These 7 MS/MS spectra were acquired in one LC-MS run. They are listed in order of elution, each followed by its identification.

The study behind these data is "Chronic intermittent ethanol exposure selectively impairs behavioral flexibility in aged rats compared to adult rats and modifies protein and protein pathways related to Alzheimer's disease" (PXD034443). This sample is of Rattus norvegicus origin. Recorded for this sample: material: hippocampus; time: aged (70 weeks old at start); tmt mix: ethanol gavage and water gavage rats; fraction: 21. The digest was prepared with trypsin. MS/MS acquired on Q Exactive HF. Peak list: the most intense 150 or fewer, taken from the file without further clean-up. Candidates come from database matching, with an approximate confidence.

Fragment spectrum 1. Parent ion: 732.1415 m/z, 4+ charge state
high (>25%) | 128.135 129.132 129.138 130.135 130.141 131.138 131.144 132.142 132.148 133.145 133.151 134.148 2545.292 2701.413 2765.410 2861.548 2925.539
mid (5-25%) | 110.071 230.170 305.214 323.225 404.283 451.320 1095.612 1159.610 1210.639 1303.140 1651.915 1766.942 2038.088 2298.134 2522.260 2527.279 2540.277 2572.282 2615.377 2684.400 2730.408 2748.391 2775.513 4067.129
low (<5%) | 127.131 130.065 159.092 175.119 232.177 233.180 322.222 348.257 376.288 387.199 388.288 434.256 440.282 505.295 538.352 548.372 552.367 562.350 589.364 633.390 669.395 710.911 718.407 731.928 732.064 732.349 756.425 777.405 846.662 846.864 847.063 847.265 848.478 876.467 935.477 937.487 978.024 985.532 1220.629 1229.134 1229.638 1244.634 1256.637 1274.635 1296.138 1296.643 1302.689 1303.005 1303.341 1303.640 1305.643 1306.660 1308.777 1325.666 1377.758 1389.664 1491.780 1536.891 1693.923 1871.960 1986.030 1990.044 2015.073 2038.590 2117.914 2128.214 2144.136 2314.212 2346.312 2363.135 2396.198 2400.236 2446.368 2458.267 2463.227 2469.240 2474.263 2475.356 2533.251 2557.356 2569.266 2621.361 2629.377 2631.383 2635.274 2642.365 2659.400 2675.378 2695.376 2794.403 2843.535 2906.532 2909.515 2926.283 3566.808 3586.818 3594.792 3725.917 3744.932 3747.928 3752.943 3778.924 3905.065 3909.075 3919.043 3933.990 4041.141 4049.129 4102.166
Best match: [+304.2071]-VGGAEGTK[+304.2071]LDDDFREM[+15.9949]EK[+304.2071] (prob. 0.85) or [+304.2071]-VGGAEGTK[+304.2071]LDDDFK[+304.2071]EM[+15.9949]ER (prob. 0.05)
Calculated monoisotopic mass: 2924.5371 Da | Residues whose order the peaks leave open: G2-A4, G6-T7, L9-D10, F13-E17
Ions assigned for the leading candidate: y1 +K[+304.2071] (451.320) | y6 (1159.610) | y7 +D (1274.635) | y8 +D (1389.664) | y17 (2522.260) | b1 +[+304.2071]-V (404.283) | b4 +GGA (589.364) | b5 +E (718.407) | b7 +GT (876.467) | b8 +K[+304.2071] (1308.777) | b10 +LD (1536.891) | b11 +D (1651.915) | b12 +D (1766.942) | y2-H2O (562.350) | y6-CH4SO (1095.612) | y7-CH4SO (1210.639) | y7-H2O (1256.637) | y8-CH4SO (1325.666) | y13-CH4SO (2144.136) | y17-CH4SO (2458.267) | a1 (376.288) | a7 (848.478) | prec (2925.539) | whole tag (305.214) | reporter ion (127.131) | reporter ion (128.135) | reporter ion (129.132) | reporter ion (129.138) | reporter ion (130.135) | reporter ion (130.141) | reporter ion (131.138) | reporter ion (131.144) | reporter ion (132.142) | reporter ion (132.148) | reporter ion (133.145) | reporter ion (133.151) | reporter ion (134.148)

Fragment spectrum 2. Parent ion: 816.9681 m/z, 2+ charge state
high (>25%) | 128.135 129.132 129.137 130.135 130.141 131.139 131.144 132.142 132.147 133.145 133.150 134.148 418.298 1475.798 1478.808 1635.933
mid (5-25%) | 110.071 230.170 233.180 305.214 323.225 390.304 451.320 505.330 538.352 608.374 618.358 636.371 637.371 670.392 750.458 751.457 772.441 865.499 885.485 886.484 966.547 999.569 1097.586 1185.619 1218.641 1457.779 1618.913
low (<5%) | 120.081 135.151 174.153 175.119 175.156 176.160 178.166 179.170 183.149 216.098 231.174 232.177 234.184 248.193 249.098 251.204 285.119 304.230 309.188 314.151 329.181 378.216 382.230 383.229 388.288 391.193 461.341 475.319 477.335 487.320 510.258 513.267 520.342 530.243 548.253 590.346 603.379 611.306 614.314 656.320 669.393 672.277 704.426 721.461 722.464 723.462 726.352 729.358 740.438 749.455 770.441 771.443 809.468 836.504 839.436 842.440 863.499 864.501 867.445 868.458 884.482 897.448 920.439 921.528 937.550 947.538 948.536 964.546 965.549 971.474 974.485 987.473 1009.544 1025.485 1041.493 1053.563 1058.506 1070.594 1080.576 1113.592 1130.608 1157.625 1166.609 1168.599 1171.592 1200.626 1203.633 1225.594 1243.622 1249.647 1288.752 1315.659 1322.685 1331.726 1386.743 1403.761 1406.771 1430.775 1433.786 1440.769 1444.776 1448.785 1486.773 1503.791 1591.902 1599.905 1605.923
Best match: [+304.2071]-LSMINTMSK[+304.2071] (prob. 0.99)
Calculated monoisotopic mass: 1631.9236 Da | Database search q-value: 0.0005 | Residues whose order the peaks leave open: none
Ions assigned: y1 +K[+304.2071] (451.320) | y2 +S (538.352) | y3 +M (669.393) | y4 +T (770.441) | y5 +N (884.482) | b1 +[+304.2071]-L (418.298) | b2 +S (505.330) | b3 +M (636.371) | b4 +I (749.455) | b5 +N (863.499) | b6 +T (964.546) | y2-H2O (520.342) | b2-H2O (487.320) | b3-H2O (618.358) | a1 (390.304) | a2 (477.335) | a3 (608.374) | a4 (721.461) | int INT (329.181) | whole tag (305.214) | reporter ion (128.135) | reporter ion (129.132) | reporter ion (129.137) | reporter ion (130.135) | reporter ion (130.141) | reporter ion (131.139) | reporter ion (131.144) | reporter ion (132.142) | reporter ion (132.147) | reporter ion (133.145) | reporter ion (133.150) | reporter ion (134.148) | reporter ion (135.151)

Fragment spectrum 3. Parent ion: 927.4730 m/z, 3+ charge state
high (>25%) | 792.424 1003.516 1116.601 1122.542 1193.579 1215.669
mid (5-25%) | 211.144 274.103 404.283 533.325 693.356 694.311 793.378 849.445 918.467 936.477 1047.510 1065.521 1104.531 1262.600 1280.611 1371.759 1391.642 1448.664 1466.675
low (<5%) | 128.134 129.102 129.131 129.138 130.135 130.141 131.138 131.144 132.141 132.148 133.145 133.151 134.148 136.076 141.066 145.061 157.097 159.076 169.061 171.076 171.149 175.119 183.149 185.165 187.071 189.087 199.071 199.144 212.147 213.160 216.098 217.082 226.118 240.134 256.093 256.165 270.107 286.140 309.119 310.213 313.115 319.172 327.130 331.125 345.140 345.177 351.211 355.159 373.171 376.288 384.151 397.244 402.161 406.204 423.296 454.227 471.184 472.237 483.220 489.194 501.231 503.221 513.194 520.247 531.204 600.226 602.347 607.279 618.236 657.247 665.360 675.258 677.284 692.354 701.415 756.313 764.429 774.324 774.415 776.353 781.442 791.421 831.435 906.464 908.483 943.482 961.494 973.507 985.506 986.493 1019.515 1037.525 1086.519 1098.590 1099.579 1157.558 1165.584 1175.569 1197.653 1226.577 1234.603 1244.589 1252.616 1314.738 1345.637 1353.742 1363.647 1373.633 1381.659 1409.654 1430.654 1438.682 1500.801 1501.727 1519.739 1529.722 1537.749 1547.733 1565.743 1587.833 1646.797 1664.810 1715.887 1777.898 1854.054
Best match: [+304.2071]-VEC[+57.0215]VGSEGASEGVVLPLVSSNSGSR (prob. 0.99)
Calculated monoisotopic mass: 2779.3983 Da | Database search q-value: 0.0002 | Residues whose order the peaks leave open: G23-S24
Ions assigned: y1 +R (175.119) | y3 +GS (319.172) | y4 +S (406.204) | y5 +N (520.247) | y6 +S (607.279) | y7 +S (694.311) | y8 +V (793.378) | y9 +L (906.464) | y10 +P (1003.516) | y11 +L (1116.601) | y12 +V (1215.669) | y13 +V (1314.738) | y14 +G (1371.759) | y15 +E (1500.801) | y16 +S (1587.833) | y18 +GA (1715.887) | b1 +[+304.2071]-V (404.283) | b2 +E (533.325) | b3 +C[+57.0215] (693.356) | b4 +V (792.424) | b5 +G (849.445) | b6 +S (936.477) | b7 +E (1065.521) | b8 +G (1122.542) | b9 +A (1193.579) | b10 +S (1280.611) | b11 +E (1409.654) | b12 +G (1466.675) | b13 +V (1565.743) | b14 +V (1664.810) | b15 +L (1777.898) | y5-NH3 (503.221) | y7-NH3 (677.284) | y8-NH3 (776.353) | y10-H2O (985.506) | y10-NH3 (986.493) | y11-H2O (1098.590) | y11-NH3 (1099.579) | y12-H2O (1197.653) | y14-H2O (1353.742) | b4-H2O (774.415) | b5-H2O (831.435) | b6-H2O (918.467) | b7-H2O (1047.510) | b8-H2O (1104.531) | b9-H2O (1175.569) | b10-H2O (1262.600) | b11-H2O (1391.642) | b12-H2O (1448.664) | b13-H2O (1547.733) | b14-H2O (1646.797) | a1 (376.288) | a3 (665.360) | a4 (764.429) | a6 (908.483) | a7 (1037.525) | a9 (1165.584) | a10 (1252.616) | a11 (1381.659) | a12 (1438.682) | a13 (1537.749) | int VG-CO (129.102) | int AS-H2O (141.066) | int GS (145.061) | int VG (157.097) | int AS (159.076) | int EG-H2O (169.061) | int VV-CO (171.149) | int LP-CO (183.149) | int VL-CO (185.165) | int EG (187.071) | int SE-CO (189.087) | int SE-H2O (199.071) | int VV (199.144) | int LP (211.144) | int VL (213.160) | int GAS (216.098) | int SE (217.082) | int GSE-H2O (256.093) | int GVV (256.165) | int GSE (274.103) | int EGV (286.140) | int VLP (310.213) | int GSEG (331.125) | int SEGA (345.140) | int VGSE (373.171) | int PLVS (397.244) | int VLPL (423.296) | reporter ion (128.134) | reporter ion (129.131) | reporter ion (129.138) | reporter ion (130.135) | reporter ion (130.141) | reporter ion (131.138) | reporter ion (131.144) | reporter ion (132.141) | reporter ion (132.148) | reporter ion (133.145) | reporter ion (133.151) | reporter ion (134.148) | int LP isotope (212.147)

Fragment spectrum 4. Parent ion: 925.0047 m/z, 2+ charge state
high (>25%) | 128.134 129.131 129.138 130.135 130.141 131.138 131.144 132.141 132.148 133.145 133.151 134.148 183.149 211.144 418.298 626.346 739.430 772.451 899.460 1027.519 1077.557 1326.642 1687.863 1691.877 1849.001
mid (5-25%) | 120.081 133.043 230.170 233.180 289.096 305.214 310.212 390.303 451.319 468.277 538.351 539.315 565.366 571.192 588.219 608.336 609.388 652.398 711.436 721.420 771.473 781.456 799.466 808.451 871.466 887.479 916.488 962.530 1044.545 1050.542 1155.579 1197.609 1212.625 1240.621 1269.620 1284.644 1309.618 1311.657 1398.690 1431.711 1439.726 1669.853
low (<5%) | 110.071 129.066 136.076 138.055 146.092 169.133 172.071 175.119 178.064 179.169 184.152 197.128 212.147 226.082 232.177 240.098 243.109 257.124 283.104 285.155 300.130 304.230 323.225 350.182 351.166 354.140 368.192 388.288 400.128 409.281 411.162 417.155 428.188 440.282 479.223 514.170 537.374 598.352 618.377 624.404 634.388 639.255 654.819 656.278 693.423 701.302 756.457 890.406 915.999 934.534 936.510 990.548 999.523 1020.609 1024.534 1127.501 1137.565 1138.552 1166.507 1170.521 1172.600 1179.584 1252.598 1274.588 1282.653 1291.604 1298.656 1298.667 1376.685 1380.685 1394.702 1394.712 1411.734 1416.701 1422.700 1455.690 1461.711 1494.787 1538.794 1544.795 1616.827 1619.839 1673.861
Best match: [+304.2071]-LFSFYDYASK[+304.2071] (prob. 0.99)
Calculated monoisotopic mass: 1847.9955 Da | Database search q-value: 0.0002 | Residues whose order the peaks leave open: none
Ions assigned: y1 +K[+304.2071] (451.319) | y2 +S (538.351) | y3 +A (609.388) | y4 +Y (772.451) | y5 +D (887.479) | y6 +Y (1050.542) | y7 +F (1197.609) | y8 +S (1284.644) | y9 +F (1431.711) | b1 +[+304.2071]-L (418.298) | b2 +F (565.366) | b3 +S (652.398) | b4 +F (799.466) | b5 +Y (962.530) | b6 +D (1077.557) | b7 +Y (1240.621) | b8 +A (1311.657) | b9 +S (1398.690) | b3-H2O (634.388) | b4-H2O (781.456) | b9-H2O (1380.685) | a1 (390.303) | a2 (537.374) | a3 (624.404) | a4 (771.473) | a5 (934.534) | a7 (1212.625) | prec-H2O++ (915.999) | prec-NH3++ (916.488) | prec (1849.001) | immonium F (120.081) | immonium Y (136.076) | whole tag (305.214) | reporter ion (128.134) | reporter ion (129.131) | reporter ion (129.138) | reporter ion (130.135) | reporter ion (130.141) | reporter ion (131.138) | reporter ion (131.144) | reporter ion (132.141) | reporter ion (132.148) | reporter ion (133.145) | reporter ion (133.151) | reporter ion (134.148)

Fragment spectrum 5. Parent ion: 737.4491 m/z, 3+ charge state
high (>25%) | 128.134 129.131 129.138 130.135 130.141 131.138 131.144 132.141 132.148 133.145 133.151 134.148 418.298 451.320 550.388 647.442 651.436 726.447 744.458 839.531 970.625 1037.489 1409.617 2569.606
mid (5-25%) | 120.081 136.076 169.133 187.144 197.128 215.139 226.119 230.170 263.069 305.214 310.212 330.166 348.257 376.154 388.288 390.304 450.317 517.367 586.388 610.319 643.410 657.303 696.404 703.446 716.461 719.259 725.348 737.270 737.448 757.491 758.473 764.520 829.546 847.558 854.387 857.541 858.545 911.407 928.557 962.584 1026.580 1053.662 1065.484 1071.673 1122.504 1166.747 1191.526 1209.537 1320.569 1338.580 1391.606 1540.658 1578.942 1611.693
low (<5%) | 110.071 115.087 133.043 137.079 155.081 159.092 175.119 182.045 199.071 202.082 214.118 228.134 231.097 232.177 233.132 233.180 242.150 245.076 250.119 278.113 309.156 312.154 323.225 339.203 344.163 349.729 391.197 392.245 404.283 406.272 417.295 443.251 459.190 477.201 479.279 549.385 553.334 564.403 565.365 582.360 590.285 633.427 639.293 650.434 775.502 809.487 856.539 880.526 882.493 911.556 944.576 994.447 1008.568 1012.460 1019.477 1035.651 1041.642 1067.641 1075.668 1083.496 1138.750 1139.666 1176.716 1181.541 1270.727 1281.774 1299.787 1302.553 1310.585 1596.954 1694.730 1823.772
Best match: [+304.2071]-IPAGTILTLDM[+15.9949]LTVK[+304.2071] (prob. 0.99)
Calculated monoisotopic mass: 2209.3253 Da | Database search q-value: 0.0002 | Residues whose order the peaks leave open: P2-A3
Ions assigned: y1 +K[+304.2071] (451.320) | y2 +V (550.388) | y3 +T (651.436) | y4 +L (764.520) | y5 +M[+15.9949] (911.556) | y6 +D (1026.580) | y7 +L (1139.666) | b1 +[+304.2071]-I (418.298) | b3 +PA (586.388) | b4 +G (643.410) | b5 +T (744.458) | b6 +I (857.541) | b7 +L (970.625) | b8 +T (1071.673) | b10 +LD (1299.787) | y3-H2O (633.427) | y5-CH4SO (847.558) | y6-CH4SO (962.584) | y6-H2O (1008.568) | y7-CH4SO (1075.668) | y8-CH4SO (1176.716) | b5-H2O (726.447) | b6-H2O (839.531) | b8-H2O (1053.662) | b9-H2O (1166.747) | b10-H2O (1281.774) | b13-CH4SO (1596.954) | a1 (390.304) | a5 (716.461) | a6 (829.546) | prec+++ (737.448) | int TI-CO (187.144) | int TI-H2O (197.128) | int TI (215.139) | int PAG (226.119) | int DM[+15.9949] (263.069) | int TLD-H2O (312.154) | int TLD (330.166) | int LDM[+15.9949] (376.154) | int LTLD (443.251) | int TLDM[+15.9949] (477.201) | int PAGTIL (553.334) | whole tag (305.214) | reporter ion (128.134) | reporter ion (129.131) | reporter ion (129.138) | reporter ion (130.135) | reporter ion (130.141) | reporter ion (131.138) | reporter ion (131.144) | reporter ion (132.141) | reporter ion (132.148) | reporter ion (133.145) | reporter ion (133.151) | reporter ion (134.148) | b6 isotope (858.545)
Probable co-eluting peptide: [+304.2071]-VLWPQLC[+57.0215]EALNMK[+304.2071]/3 at m/z 737.42, with b2 (517.367) | y2 (582.360) | y3 (696.404) | b3 (703.446) | y4 (809.487) | y5 (880.526) | b5 (928.557) | b6 (1041.642)

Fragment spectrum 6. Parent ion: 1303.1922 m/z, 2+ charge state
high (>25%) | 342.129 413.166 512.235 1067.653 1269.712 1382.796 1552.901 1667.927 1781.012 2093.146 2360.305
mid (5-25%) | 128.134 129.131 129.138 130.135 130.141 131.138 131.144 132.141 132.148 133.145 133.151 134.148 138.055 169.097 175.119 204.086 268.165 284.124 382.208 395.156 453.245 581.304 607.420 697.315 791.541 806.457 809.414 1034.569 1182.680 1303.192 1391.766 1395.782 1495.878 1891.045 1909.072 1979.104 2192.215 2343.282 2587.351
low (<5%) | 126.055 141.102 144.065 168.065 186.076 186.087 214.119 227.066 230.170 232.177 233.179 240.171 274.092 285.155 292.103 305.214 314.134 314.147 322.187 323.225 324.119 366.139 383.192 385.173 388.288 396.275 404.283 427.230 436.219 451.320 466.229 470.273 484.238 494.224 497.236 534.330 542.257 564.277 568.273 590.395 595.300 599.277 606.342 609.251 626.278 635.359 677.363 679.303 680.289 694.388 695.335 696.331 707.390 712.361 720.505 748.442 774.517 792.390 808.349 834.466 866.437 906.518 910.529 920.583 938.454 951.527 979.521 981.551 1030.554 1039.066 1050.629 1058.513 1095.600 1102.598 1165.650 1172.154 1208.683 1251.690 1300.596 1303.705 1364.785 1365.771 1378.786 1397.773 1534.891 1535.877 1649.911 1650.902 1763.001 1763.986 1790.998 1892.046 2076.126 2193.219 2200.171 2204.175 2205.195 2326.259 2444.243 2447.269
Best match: [+42.0106]-SDPAVNAQLDGIISDFEALK[+304.2071]R (prob. 0.99)
Calculated monoisotopic mass: 2604.3720 Da | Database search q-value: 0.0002 | Residues whose order the peaks leave open: S1-P3
Ions assigned: y1 +R (175.119) | y2 +K[+304.2071] (607.420) | y3 +L (720.505) | y4 +A (791.541) | y5 +E (920.583) | y6 +F (1067.653) | y7 +D (1182.680) | y8 +S (1269.712) | y9 +I (1382.796) | y10 +I (1495.878) | y10++ (748.442) | y11 +G (1552.901) | y12 +D (1667.927) | y12++ (834.466) | y13 +L (1781.012) | y14 +Q (1909.072) | b3 +[+42.0106]-SDP (342.129) | b4 +A (413.166) | b5 +V (512.235) | b6 +N (626.278) | b7 +A (697.315) | b9 +QL (938.454) | y2-NH3 (590.395) | y4-NH3 (774.517) | y6-NH3 (1050.629) | y7-NH3 (1165.650) | y8-H2O (1251.690) | y9-H2O (1364.785) | y9-NH3 (1365.771) | y11-H2O (1534.891) | y11-NH3 (1535.877) | y12-H2O (1649.911) | y12-NH3 (1650.902) | y13-H2O (1763.001) | y14-H2O (1891.045) | y15-H2O++ (981.551) | y16-H2O (2076.126) | y16-NH3++ (1039.066) | y19-H2O (2343.282) | y19-H2O++ (1172.154) | b2-H2O (227.066) | b3-H2O (324.119) | b4-H2O (395.156) | b5-H2O (494.224) | b6-NH3 (609.251) | b7-H2O (679.303) | b7-NH3 (680.289) | b8-NH3 (808.349) | a3 (314.134) | a4 (385.173) | a5 (484.238) | prec++ (1303.192) | int PA-CO (141.102) | int PA (169.097) | int NA (186.087) | int VN (214.119) | int PAV (268.165) | int DPA (284.124) | int AVN (285.155) | int NAQ (314.147) | int PAVN (382.208) | int DPAV (383.192) | int NAQL (427.230) | int PAVNA (453.245) | int PAVNAQ (581.304) | whole tag (305.214) | reporter ion (128.134) | reporter ion (129.131) | reporter ion (129.138) | reporter ion (130.135) | reporter ion (130.141) | reporter ion (131.138) | reporter ion (131.144) | reporter ion (132.141) | reporter ion (132.148) | reporter ion (133.145) | reporter ion (133.151) | reporter ion (134.148) | prec++ isotope (1303.705) | y14-H2O isotope (1892.046)

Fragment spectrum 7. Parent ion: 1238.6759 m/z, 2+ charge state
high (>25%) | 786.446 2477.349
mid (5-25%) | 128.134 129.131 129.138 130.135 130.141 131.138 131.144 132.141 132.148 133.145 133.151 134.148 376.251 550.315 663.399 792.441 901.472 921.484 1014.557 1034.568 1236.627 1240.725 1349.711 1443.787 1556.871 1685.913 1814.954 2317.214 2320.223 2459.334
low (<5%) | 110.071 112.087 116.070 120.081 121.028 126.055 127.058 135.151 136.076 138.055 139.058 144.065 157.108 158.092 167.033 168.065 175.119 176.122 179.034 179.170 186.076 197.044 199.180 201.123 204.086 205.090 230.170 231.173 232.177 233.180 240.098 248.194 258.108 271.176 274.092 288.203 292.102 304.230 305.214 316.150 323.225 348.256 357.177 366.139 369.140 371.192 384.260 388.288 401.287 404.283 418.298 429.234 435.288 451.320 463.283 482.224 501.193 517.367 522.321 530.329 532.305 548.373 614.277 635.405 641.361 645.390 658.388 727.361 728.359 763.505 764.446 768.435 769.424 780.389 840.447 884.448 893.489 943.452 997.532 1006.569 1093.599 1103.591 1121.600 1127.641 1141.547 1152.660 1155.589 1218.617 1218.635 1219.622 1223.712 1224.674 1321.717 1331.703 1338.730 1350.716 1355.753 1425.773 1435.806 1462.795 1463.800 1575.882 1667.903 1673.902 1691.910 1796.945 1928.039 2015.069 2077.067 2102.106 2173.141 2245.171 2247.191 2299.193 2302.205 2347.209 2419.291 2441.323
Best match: [+304.2071]-ASSIEEISDLILDQQELLR (prob. 0.99)
Calculated monoisotopic mass: 2475.3393 Da | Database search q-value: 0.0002 | Residues whose order the peaks leave open: none
Ions assigned: y1 +R (175.119) | y2 +L (288.203) | y3 +L (401.287) | y4 +E (530.329) | y5 +Q (658.388) | y6 +Q (786.446) | y7 +D (901.472) | y8 +L (1014.557) | y9 +I (1127.641) | y10 +L (1240.725) | y11 +D (1355.753) | b1 +[+304.2071]-A (376.251) | b2 +S (463.283) | b3 +S (550.315) | b4 +I (663.399) | b5 +E (792.441) | b6 +E (921.484) | b7 +I (1034.568) | b8 +S (1121.600) | b9 +D (1236.627) | b10 +L (1349.711) | b11 +I (1462.795) | b12 +L (1575.882) | y1-H2O (157.108) | y1-NH3 (158.092) | y2-NH3 (271.176) | y3-NH3 (384.260) | y5-NH3 (641.361) | y6-H2O (768.435) | y6-NH3 (769.424) | y7-NH3 (884.448) | y8-NH3 (997.532) | y11-NH3 (1338.730) | b3-H2O (532.305) | b4-H2O (645.390) | b8-H2O (1103.591) | b9-H2O (1218.617) | b10-H2O (1331.703) | a1 (348.256) | a2 (435.288) | a3 (522.321) | a4 (635.405) | a5 (764.446) | a6 (893.489) | a7 (1006.569) | a8 (1093.599) | a10 (1321.717) | int SI (201.123) | int QE-H2O (240.098) | int QE (258.108) | int ISD (316.150) | int LDQ (357.177) | int QEL (371.192) | int ISDL (429.234) | int DQQE (501.193) | immonium R-NH3 (112.087) | whole tag (305.214) | reporter ion (128.134) | reporter ion (129.131) | reporter ion (129.138) | reporter ion (130.135) | reporter ion (130.141) | reporter ion (131.138) | reporter ion (131.144) | reporter ion (132.141) | reporter ion (132.148) | reporter ion (133.145) | reporter ion (133.151) | reporter ion (134.148) | reporter ion (135.151) | y1 isotope (176.122) | b10 isotope (1350.716) | b11 isotope (1463.800)